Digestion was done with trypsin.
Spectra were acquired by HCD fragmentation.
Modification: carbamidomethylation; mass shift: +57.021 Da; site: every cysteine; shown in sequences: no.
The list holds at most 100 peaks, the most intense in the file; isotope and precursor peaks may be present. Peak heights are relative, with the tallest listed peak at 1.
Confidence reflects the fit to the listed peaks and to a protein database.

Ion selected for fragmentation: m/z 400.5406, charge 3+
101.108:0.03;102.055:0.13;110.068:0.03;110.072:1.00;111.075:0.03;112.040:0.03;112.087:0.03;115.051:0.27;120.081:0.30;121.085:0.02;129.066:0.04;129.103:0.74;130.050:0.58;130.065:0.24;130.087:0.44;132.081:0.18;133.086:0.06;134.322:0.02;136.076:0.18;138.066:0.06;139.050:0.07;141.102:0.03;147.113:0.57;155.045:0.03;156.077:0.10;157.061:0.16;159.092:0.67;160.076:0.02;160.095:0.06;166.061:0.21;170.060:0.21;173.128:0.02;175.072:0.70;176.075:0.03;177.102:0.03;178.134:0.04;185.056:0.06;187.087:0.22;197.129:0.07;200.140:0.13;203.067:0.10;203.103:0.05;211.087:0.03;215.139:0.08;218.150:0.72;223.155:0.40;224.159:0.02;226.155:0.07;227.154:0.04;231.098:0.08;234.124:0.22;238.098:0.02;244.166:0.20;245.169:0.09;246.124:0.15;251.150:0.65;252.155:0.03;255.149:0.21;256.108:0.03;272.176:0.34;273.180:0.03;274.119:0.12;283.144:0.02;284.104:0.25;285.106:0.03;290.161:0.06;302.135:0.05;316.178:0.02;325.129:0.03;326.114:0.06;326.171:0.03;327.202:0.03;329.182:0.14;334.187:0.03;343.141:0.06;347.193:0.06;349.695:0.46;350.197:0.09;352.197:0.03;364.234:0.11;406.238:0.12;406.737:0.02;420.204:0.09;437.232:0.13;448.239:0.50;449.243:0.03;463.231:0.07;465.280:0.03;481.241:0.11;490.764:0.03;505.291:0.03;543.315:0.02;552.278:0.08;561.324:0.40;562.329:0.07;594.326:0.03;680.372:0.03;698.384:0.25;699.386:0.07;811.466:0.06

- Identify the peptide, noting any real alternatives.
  {"DSWIHITEAK": "confident"}

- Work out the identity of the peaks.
  Imm-K = 101.108, Imm-E = 102.055, Imm-H = 110.072, Imm-H isotope = 111.075, y1-H2O = 129.103, y1-NH3 = 130.087, y1 = 147.113, Imm-W = 159.092, Imm-W isotope = 160.095, a2 = 175.072, a2 isotope = 176.075, b2-H2O = 185.056, int IT-H2O = 197.129, y2-H2O = 200.140, b2 = 203.067, int TE-CO = 203.103, int IT = 215.139, y2 = 218.150, int IH-CO = 223.155, int IH-CO isotope = 224.159, int TE = 231.098, int SW-CO = 246.124, int IH = 251.150, int IH isotope = 252.155, int SW-H2O = 256.108, int SW = 274.119, int TEA = 302.135, y3-H2O = 329.182, int HIT-H2O = 334.187, y3 = 347.193, y6++ = 349.695, y6++ isotope = 350.197, int HIT = 352.197, int IHI = 364.234, y7++ = 406.238, y7++ isotope = 406.737, int WIH = 437.232, y4 = 448.239, y4 isotope = 449.243, int IHIT = 465.280, int HITE = 481.241, y8-NH3++ = 490.764, y5-H2O = 543.315, y5 = 561.324, y5 isotope = 562.329, y6-H2O = 680.372, y6 = 698.384, y6 isotope = 699.386, y7 = 811.466